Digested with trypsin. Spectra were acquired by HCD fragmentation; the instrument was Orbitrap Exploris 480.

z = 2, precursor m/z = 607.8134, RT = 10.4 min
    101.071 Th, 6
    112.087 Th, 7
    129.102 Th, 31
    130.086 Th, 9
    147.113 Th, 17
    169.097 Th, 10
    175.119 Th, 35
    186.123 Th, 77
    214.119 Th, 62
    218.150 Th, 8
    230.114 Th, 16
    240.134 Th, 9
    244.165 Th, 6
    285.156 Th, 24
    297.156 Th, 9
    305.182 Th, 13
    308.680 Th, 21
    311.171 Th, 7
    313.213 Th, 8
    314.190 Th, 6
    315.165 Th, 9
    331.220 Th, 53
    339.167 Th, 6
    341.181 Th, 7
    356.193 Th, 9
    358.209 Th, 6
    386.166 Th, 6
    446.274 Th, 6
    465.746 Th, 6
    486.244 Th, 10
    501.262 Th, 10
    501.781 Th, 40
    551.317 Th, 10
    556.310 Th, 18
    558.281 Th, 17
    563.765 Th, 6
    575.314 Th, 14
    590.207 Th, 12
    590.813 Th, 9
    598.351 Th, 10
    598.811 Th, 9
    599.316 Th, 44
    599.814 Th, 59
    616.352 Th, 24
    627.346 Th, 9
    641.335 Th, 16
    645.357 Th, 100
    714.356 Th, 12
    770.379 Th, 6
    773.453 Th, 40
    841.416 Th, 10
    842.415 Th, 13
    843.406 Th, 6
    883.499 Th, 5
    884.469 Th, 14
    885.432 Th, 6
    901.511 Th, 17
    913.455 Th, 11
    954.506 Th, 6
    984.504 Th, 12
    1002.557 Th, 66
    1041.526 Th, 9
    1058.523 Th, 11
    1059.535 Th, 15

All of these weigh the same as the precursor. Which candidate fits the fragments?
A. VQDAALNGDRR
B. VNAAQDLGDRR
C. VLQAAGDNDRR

Answer B: VNAAQDLGDRR.

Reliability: 0.99
Labelled peaks:
ion	m/z
a(2)	186.12
b(2)	214.12
y(2)	331.22
y(1)	175.12
y(5)	616.35
b(3)	285.16
y(5)^2+	308.68
y(10)^2+	558.28
y(7)-NH3	842.42
y(6)-NH3	714.36
y(8)-NH3	913.46
y(9)^2+	501.26
y(4)-NH3	486.24
b(4)	356.19
precursor-H2O^2+	598.81
imm(R-NH3)	112.09
y(2)-NH3	314.19
y(8)^2+	465.75
b(4)-NH3	339.17
int(AAQD)	386.17
imm(Q)	101.07